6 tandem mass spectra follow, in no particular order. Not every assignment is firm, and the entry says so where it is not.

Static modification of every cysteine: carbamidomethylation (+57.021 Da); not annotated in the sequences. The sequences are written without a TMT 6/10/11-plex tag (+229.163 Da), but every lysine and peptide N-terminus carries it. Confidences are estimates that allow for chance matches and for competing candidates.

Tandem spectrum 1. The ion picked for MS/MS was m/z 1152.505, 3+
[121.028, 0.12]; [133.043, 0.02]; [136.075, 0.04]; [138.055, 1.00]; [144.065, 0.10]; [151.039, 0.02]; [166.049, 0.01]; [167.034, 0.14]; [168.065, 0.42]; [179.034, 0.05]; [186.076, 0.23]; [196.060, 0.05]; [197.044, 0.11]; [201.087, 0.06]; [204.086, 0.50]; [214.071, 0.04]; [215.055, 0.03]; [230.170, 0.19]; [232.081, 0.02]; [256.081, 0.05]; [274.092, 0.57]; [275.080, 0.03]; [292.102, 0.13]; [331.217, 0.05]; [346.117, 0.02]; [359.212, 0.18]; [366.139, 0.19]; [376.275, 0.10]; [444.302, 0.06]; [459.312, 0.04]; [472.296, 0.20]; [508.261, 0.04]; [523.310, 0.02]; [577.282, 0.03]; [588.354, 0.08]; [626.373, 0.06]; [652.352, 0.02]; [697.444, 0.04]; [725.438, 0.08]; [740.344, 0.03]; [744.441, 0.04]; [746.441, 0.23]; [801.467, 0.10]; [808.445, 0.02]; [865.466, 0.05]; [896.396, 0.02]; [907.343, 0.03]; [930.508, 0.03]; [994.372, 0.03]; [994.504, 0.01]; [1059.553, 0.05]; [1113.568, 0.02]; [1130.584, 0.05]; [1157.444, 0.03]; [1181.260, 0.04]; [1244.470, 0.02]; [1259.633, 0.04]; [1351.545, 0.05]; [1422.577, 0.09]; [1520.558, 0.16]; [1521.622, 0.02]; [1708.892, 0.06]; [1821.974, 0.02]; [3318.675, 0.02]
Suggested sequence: YDS[Phospho]YSSYCNAVAEAEIEAEEGGVEM[Oxidation]K
Reliability: 0.80
Competing matches: YDSYS[Phospho]SYCNAVAEAEIEAEEGGVEM[Oxidation]K (prob. 0.10)
Localization is not certain.
Matched peaks for the leading candidate:
[121.028, 0.12] n/a; [133.043, 0.02] imm(C(cam)); [136.075, 0.04] imm(Y); [138.055, 1.00] n/a; [144.065, 0.10] n/a; [151.039, 0.02] n/a; [166.049, 0.01] n/a; [167.034, 0.14] n/a; [168.065, 0.42] n/a; [179.034, 0.05] n/a; [186.076, 0.23] n/a; [196.060, 0.05] n/a; [197.044, 0.11] n/a; [201.087, 0.06] n/a; [204.086, 0.50] n/a; [214.071, 0.04] n/a; [215.055, 0.03] n/a; [230.170, 0.19] whole tag; [232.081, 0.02] n/a; [256.081, 0.05] n/a; [274.092, 0.57] n/a; [275.080, 0.03] n/a; [292.102, 0.13] n/a; [331.217, 0.05] n/a; [346.117, 0.02] n/a; [359.212, 0.18] n/a; [366.139, 0.19] n/a; [376.275, 0.10] y1; [444.302, 0.06] n/a; [459.312, 0.04] y2-CH4SO; [472.296, 0.20] n/a; [508.261, 0.04] b2; [523.310, 0.02] y2; [577.282, 0.03] b3-H3PO4; [588.354, 0.08] y3-CH4SO; [626.373, 0.06] n/a; [652.352, 0.02] y3; [697.444, 0.04] n/a; [725.438, 0.08] n/a; [740.344, 0.03] b4-H3PO4; [744.441, 0.04] y5-CH4SO; [746.441, 0.23] n/a; [801.467, 0.10] y6-CH4SO; [808.445, 0.02] y5; [865.466, 0.05] y6; [896.396, 0.02] n/a; [907.343, 0.03] b5-H2O; [930.508, 0.03] y7-CH4SO; [994.372, 0.03] b6-H2O; [994.504, 0.01] y7; [1059.553, 0.05] y8-CH4SO; [1113.568, 0.02] n/a; [1130.584, 0.05] y9-CH4SO; [1157.444, 0.03] b7-H2O; [1181.260, 0.04] n/a; [1244.470, 0.02] n/a; [1259.633, 0.04] y10-CH4SO; [1351.545, 0.05] b9-H3PO4; [1422.577, 0.09] b10-H3PO4; [1520.558, 0.16] b10; [1521.622, 0.02] n/a; [1708.892, 0.06] n/a; [1821.974, 0.02] n/a; [3318.675, 0.02] n/a

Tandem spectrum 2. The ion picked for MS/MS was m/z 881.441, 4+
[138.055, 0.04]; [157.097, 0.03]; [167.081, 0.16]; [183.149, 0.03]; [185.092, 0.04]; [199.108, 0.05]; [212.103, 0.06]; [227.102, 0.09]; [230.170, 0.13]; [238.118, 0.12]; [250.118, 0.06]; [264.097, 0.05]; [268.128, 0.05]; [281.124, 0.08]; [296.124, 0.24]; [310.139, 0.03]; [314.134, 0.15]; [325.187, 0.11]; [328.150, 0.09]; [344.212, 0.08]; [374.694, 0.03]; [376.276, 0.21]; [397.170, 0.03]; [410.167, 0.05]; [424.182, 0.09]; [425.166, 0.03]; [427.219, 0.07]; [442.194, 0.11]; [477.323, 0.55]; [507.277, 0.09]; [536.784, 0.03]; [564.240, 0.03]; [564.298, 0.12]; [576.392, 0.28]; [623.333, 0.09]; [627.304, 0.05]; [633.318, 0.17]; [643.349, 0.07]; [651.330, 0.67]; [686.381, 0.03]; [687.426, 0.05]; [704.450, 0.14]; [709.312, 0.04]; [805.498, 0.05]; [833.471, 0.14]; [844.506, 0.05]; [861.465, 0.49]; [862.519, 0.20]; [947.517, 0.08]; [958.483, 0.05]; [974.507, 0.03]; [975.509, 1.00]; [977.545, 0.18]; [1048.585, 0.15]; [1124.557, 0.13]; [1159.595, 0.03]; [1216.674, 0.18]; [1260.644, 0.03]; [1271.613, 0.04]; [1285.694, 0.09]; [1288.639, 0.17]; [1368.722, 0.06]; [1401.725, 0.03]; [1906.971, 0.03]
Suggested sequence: NYGSPINPSEIVPETNPTS[Phospho]PAADGTQVTK
Reliability: 0.98
Competing matches: -
Chemical formula: C144[13C]8H243N36[15N]2O55P; Bond coverage: 18 of 28
Matched peaks:
[138.055, 0.04] n/a; [157.097, 0.03] internal SP-CO; [167.081, 0.16] internal SP-H2O; [183.149, 0.03] n/a; [185.092, 0.04] internal SP; [199.108, 0.05] internal PT; [212.103, 0.06] internal NP; [227.102, 0.09] internal PE; [230.170, 0.13] whole tag; [238.118, 0.12] n/a; [250.118, 0.06] n/a; [264.097, 0.05] n/a; [268.128, 0.05] n/a; [281.124, 0.08] n/a; [296.124, 0.24] internal PSE-H2O; [310.139, 0.03] internal PET-H2O; [314.134, 0.15] internal PSE; [325.187, 0.11] internal PIN; [328.150, 0.09] internal PET; [344.212, 0.08] b1; [374.694, 0.03] n/a; [376.276, 0.21] y1; [397.170, 0.03] n/a; [410.167, 0.05] n/a; [424.182, 0.09] n/a; [425.166, 0.03] n/a; [427.219, 0.07] internal PSEI; [442.194, 0.11] internal PETN; [477.323, 0.55] y2; [507.277, 0.09] b2; [536.784, 0.03] n/a; [564.240, 0.03] n/a; [564.298, 0.12] b3; [576.392, 0.28] y3; [623.333, 0.09] a4; [627.304, 0.05] n/a; [633.318, 0.17] b4-H2O; [643.349, 0.07] y11-H3PO4²⁺; [651.330, 0.67] b4; [686.381, 0.03] n/a; [687.426, 0.05] y4-NH3; [704.450, 0.14] y4; [709.312, 0.04] n/a; [805.498, 0.05] y5; [833.471, 0.14] a6; [844.506, 0.05] y6-H2O; [861.465, 0.49] b6; [862.519, 0.20] y6; [947.517, 0.08] a7; [958.483, 0.05] b7-NH3; [974.507, 0.03] n/a; [975.509, 1.00] b7; [977.545, 0.18] y7; [1048.585, 0.15] y8; [1124.557, 0.13] n/a; [1159.595, 0.03] b9; [1216.674, 0.18] y10; [1260.644, 0.03] a10; [1271.613, 0.04] b10-NH3; [1285.694, 0.09] y11-H3PO4; [1288.639, 0.17] b10; [1368.722, 0.06] n/a; [1401.725, 0.03] b11; [1906.971, 0.03] n/a

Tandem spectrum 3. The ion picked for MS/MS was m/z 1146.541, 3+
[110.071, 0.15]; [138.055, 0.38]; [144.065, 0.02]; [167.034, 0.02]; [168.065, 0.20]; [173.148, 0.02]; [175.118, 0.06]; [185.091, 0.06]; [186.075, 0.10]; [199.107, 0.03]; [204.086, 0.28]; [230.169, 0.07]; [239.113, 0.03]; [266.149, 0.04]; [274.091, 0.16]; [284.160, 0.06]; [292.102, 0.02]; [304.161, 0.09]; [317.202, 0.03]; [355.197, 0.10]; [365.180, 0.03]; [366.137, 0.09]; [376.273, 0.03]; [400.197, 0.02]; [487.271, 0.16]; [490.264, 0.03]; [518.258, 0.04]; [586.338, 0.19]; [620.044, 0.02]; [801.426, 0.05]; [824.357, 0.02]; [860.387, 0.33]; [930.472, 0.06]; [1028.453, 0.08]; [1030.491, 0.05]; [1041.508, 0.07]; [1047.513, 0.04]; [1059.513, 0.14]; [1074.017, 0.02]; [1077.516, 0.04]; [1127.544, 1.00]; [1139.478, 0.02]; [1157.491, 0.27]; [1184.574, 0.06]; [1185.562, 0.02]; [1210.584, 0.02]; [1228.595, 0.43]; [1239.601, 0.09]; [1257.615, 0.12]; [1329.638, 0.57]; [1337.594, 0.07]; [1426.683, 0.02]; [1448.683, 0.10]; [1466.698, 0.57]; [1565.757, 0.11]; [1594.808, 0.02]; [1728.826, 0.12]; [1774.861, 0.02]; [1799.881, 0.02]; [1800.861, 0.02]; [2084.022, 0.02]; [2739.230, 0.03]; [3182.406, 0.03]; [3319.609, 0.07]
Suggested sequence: SST[Phospho]VTGGEEPTPSVAYVHTTPGLPSGWEER
Reliability: 0.45
Competing matches: SS[Phospho]TVTGGEEPTPSVAYVHTTPGLPSGWEER (prob. 0.35); SSTVT[Phospho]GGEEPTPSVAYVHTTPGLPSGWEER (prob. 0.15)
Localization is not certain.
Matched peaks for the leading candidate:
[110.071, 0.15] imm(H); [138.055, 0.38] n/a; [144.065, 0.02] n/a; [167.034, 0.02] n/a; [168.065, 0.20] n/a; [173.148, 0.02] n/a; [175.118, 0.06] y1; [185.091, 0.06] internal PS; [186.075, 0.10] n/a; [199.107, 0.03] internal PT; [204.086, 0.28] n/a; [230.169, 0.07] whole tag; [239.113, 0.03] internal HT; [266.149, 0.04] internal PSV-H2O; [274.091, 0.16] n/a; [284.160, 0.06] internal PSV; [292.102, 0.02] n/a; [304.161, 0.09] y2; [317.202, 0.03] b1; [355.197, 0.10] internal PSVA; [365.180, 0.03] n/a; [366.137, 0.09] n/a; [376.273, 0.03] n/a; [400.197, 0.02] internal YVH; [487.271, 0.16] b3-H3PO4; [490.264, 0.03] n/a; [518.258, 0.04] internal PSVAY; [586.338, 0.19] b4-H3PO4; [620.044, 0.02] n/a; [801.426, 0.05] b7-H3PO4; [824.357, 0.02] n/a; [860.387, 0.33] y7; [930.472, 0.06] b8-H3PO4; [1028.453, 0.08] b8; [1030.491, 0.05] y9; [1041.508, 0.07] n/a; [1047.513, 0.04] n/a; [1059.513, 0.14] b9-H3PO4; [1074.017, 0.02] n/a; [1077.516, 0.04] n/a; [1127.544, 1.00] y10; [1139.478, 0.02] b9-H2O; [1157.491, 0.27] b9; [1184.574, 0.06] n/a; [1185.562, 0.02] n/a; [1210.584, 0.02] y11-H2O; [1228.595, 0.43] y11; [1239.601, 0.09] n/a; [1257.615, 0.12] b11-H3PO4; [1329.638, 0.57] y12; [1337.594, 0.07] n/a; [1426.683, 0.02] n/a; [1448.683, 0.10] y13-H2O; [1466.698, 0.57] y13; [1565.757, 0.11] y14; [1594.808, 0.02] n/a; [1728.826, 0.12] y15; [1774.861, 0.02] b16-H3PO4; [1799.881, 0.02] y16; [1800.861, 0.02] n/a; [2084.022, 0.02] n/a; [2739.230, 0.03] n/a; [3182.406, 0.03] n/a; [3319.609, 0.07] n/a

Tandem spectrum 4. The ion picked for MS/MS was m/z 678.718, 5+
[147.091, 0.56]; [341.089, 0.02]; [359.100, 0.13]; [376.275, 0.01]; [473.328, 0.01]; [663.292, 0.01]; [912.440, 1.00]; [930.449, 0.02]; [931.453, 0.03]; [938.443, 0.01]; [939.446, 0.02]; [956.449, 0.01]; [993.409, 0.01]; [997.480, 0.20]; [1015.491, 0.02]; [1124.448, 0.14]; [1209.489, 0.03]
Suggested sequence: IERDSREHEEPTTSEMAEETYS[Phospho]PK
Reliability: 0.20
Competing matches: IERDSREHEEPTTSEMAEETY[Phospho]SPK (prob. 0.10); IERDSREHEEPTTS[Phospho]EMAEETYSPK (prob. 0.10); IERDSREHEEPTTSEMAEET[Phospho]YSPK (prob. 0.05)
Localization is not certain.
Matched peaks for the leading candidate:
[147.091, 0.56] n/a; [341.089, 0.02] n/a; [359.100, 0.13] n/a; [376.275, 0.01] y1; [473.328, 0.01] y2; [663.292, 0.01] n/a; [912.440, 1.00] n/a; [930.449, 0.02] n/a; [931.453, 0.03] n/a; [938.443, 0.01] n/a; [939.446, 0.02] n/a; [956.449, 0.01] n/a; [993.409, 0.01] n/a; [997.480, 0.20] n/a; [1015.491, 0.02] n/a; [1124.448, 0.14] n/a; [1209.489, 0.03] n/a

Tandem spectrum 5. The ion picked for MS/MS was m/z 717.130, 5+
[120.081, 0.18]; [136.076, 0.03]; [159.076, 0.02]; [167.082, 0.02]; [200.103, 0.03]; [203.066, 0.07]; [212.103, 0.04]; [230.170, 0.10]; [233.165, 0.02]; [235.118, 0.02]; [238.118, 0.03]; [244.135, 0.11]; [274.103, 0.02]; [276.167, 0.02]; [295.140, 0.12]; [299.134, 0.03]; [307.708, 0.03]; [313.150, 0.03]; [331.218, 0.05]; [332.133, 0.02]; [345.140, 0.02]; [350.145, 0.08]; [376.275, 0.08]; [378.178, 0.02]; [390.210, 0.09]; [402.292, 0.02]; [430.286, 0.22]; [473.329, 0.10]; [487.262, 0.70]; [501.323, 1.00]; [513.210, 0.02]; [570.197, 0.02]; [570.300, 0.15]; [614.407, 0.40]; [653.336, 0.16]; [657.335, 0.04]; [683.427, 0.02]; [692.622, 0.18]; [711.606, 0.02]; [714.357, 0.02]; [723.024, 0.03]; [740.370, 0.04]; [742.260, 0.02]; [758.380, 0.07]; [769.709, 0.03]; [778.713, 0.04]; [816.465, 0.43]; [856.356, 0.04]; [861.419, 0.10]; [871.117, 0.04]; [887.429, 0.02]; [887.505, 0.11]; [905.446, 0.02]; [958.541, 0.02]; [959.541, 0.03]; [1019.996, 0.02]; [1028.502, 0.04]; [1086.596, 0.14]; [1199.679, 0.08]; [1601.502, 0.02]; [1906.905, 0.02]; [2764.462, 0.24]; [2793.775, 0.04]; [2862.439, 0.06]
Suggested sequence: TVAISDAAQLPHDYCTT[Phospho]PGGTLFSTT[Phospho]PGGTR
Reliability: 0.65
Competing matches: TVAISDAAQLPHDYCT[Phospho]TPGGTLFSTT[Phospho]PGGTR (prob. 0.20)
Localization is not certain.
Matched peaks for the leading candidate:
[120.081, 0.18] imm(F); [136.076, 0.03] imm(Y); [159.076, 0.02] internal GT; [167.082, 0.02] n/a; [200.103, 0.03] internal AQ; [203.066, 0.07] internal SD; [212.103, 0.04] internal PGG; [230.170, 0.10] whole tag; [233.165, 0.02] n/a; [235.118, 0.02] internal PH; [238.118, 0.03] n/a; [244.135, 0.11] y5²⁺; [274.103, 0.02] internal SDA; [276.167, 0.02] y2; [295.140, 0.12] n/a; [299.134, 0.03] n/a; [307.708, 0.03] n/a; [313.150, 0.03] internal PGGT; [331.218, 0.05] b1; [332.133, 0.02] n/a; [345.140, 0.02] internal SDAA; [350.145, 0.08] internal PHD; [376.275, 0.08] n/a; [378.178, 0.02] n/a; [390.210, 0.09] y4; [402.292, 0.02] a2; [430.286, 0.22] b2; [473.329, 0.10] a3; [487.262, 0.70] y5; [501.323, 1.00] b3; [513.210, 0.02] internal PHDY; [570.197, 0.02] n/a; [570.300, 0.15] y6-H3PO4; [614.407, 0.40] b4; [653.336, 0.16] n/a; [657.335, 0.04] n/a; [683.427, 0.02] b5-H2O; [692.622, 0.18] n/a; [711.606, 0.02] n/a; [714.357, 0.02] n/a; [723.024, 0.03] n/a; [740.370, 0.04] n/a; [742.260, 0.02] n/a; [758.380, 0.07] y8-H3PO4; [769.709, 0.03] n/a; [778.713, 0.04] n/a; [816.465, 0.43] b6; [856.356, 0.04] y8; [861.419, 0.10] n/a; [871.117, 0.04] n/a; [887.429, 0.02] n/a; [887.505, 0.11] b7; [905.446, 0.02] y9-H3PO4; [958.541, 0.02] b8; [959.541, 0.03] b8 isotope; [1019.996, 0.02] n/a; [1028.502, 0.04] b17-H3PO4²⁺; [1086.596, 0.14] b9; [1199.679, 0.08] b10; [1601.502, 0.02] n/a; [1906.905, 0.02] n/a; [2764.462, 0.24] n/a; [2793.775, 0.04] n/a; [2862.439, 0.06] n/a

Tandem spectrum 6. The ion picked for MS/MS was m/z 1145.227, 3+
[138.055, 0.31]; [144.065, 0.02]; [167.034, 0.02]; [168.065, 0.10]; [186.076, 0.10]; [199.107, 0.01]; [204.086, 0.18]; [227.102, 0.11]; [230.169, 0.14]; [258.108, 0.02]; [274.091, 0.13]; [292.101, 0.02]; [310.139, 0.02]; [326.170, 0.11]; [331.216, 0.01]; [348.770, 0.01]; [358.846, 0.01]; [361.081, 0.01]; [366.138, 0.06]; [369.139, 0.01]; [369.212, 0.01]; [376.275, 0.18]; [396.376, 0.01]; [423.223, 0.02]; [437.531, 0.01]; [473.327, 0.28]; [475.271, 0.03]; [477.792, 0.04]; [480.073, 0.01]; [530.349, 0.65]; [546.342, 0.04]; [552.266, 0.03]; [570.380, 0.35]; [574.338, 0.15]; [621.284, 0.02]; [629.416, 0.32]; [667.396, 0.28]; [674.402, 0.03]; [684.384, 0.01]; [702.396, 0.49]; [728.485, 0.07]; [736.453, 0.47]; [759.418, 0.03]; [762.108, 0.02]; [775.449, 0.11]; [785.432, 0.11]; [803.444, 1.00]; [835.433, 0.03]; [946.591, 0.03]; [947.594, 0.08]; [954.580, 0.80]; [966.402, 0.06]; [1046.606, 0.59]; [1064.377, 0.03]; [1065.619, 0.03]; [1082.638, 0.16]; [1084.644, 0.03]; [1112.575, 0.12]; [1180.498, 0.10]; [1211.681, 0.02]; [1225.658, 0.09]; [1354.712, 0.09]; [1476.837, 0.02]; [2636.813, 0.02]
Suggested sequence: TGSVQTPPDLES[Phospho]SEEVDAAEGAPEVVGPK
Reliability: 0.50
Competing matches: TGSVQTPPDLESS[Phospho]EEVDAAEGAPEVVGPK (prob. 0.50)
Localization is not certain.
Matched peaks for the leading candidate:
[138.055, 0.31] n/a; [144.065, 0.02] n/a; [167.034, 0.02] n/a; [168.065, 0.10] n/a; [186.076, 0.10] n/a; [199.107, 0.01] internal TP; [204.086, 0.18] n/a; [227.102, 0.11] internal PE; [230.169, 0.14] whole tag; [258.108, 0.02] internal DAA; [274.091, 0.13] n/a; [292.101, 0.02] n/a; [310.139, 0.02] internal PPD; [326.170, 0.11] internal PDL; [331.216, 0.01] b1; [348.770, 0.01] n/a; [358.846, 0.01] n/a; [361.081, 0.01] n/a; [366.138, 0.06] n/a; [369.139, 0.01] n/a; [369.212, 0.01] n/a; [376.275, 0.18] y1; [396.376, 0.01] n/a; [423.223, 0.02] internal PPDL; [437.531, 0.01] n/a; [473.327, 0.28] y2; [475.271, 0.03] b3; [477.792, 0.04] y7²⁺; [480.073, 0.01] n/a; [530.349, 0.65] y3; [546.342, 0.04] a4; [552.266, 0.03] internal PPDLE; [570.380, 0.35] n/a; [574.338, 0.15] b4; [621.284, 0.02] n/a; [629.416, 0.32] y4; [667.396, 0.28] n/a; [674.402, 0.03] a5; [684.384, 0.01] b5-H2O; [702.396, 0.49] b5; [728.485, 0.07] y5; [736.453, 0.47] n/a; [759.418, 0.03] n/a; [762.108, 0.02] n/a; [775.449, 0.11] a6; [785.432, 0.11] b6-H2O; [803.444, 1.00] b6; [835.433, 0.03] n/a; [946.591, 0.03] n/a; [947.594, 0.08] n/a; [954.580, 0.80] y7; [966.402, 0.06] n/a; [1046.606, 0.59] n/a; [1064.377, 0.03] n/a; [1065.619, 0.03] y9-NH3; [1082.638, 0.16] y9; [1084.644, 0.03] n/a; [1112.575, 0.12] b9; [1180.498, 0.10] n/a; [1211.681, 0.02] y10; [1225.658, 0.09] b10; [1354.712, 0.09] b11; [1476.837, 0.02] n/a; [2636.813, 0.02] n/a

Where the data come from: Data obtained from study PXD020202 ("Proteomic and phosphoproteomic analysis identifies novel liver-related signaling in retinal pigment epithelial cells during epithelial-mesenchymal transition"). The material is from Homo sapiens. Enzyme used for proteolysis: trypsin. What were the spectra measured on? Q Exactive. Peaks come from MaxQuant's processed lists, in which most multiply charged fragments are given as 1+.